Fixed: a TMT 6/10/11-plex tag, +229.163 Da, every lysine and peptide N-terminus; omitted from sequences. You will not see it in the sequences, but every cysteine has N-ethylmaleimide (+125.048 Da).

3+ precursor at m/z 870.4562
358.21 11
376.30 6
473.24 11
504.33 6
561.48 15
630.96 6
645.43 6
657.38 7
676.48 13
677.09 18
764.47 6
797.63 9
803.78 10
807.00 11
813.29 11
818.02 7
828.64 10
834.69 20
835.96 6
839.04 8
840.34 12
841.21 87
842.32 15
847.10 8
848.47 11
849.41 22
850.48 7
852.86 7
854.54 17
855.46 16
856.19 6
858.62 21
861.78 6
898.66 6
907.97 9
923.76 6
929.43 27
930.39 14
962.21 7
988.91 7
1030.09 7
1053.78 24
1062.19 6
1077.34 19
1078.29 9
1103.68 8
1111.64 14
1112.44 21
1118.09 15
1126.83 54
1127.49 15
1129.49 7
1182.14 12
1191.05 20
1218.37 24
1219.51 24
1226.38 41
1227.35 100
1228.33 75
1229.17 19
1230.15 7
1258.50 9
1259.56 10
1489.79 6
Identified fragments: y1 (376.30), y2 (504.33), y4 (764.47), y7^2 (676.48), y9^2 (797.63), y10^2 (841.21), y11^2 (898.66), y13^2 (1077.34), y14^2 (1126.83), b1 (358.21), b5 (929.43), b7 (1129.49), b8 (1258.50), b11^2 (923.76), b12^2 (988.91), b13^2 (1053.78), y5-H2O (1103.68), a3 (657.38), y5^2 or y10^3 (561.48), b5+i (930.39)
Rank 1: QVCEDSLETEKMEQK (confidence 99%)
Molecular formula: C102[13C]12H188N23[15N]3O38S2
Monoisotopic mass: 2608.3333 Da
Share of listed intensity explained: 33%
Source protein: Target of EGR1 protein 1 (Toe1, Q9D2E2)
Location: 370-384
Species: Mus musculus
Measured neutral mass: 2608.347 Da
Order not shown by the fragments: C3-E4, T9-K11

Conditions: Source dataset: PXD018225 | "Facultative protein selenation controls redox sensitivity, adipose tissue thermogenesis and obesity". Taxonomy: Mus musculus. The sample was digested using trypsin. Recorded with CID fragmentation (instrument: LTQ Orbitrap Velos). The fragment scans are low resolution (about ±0.5 m/z).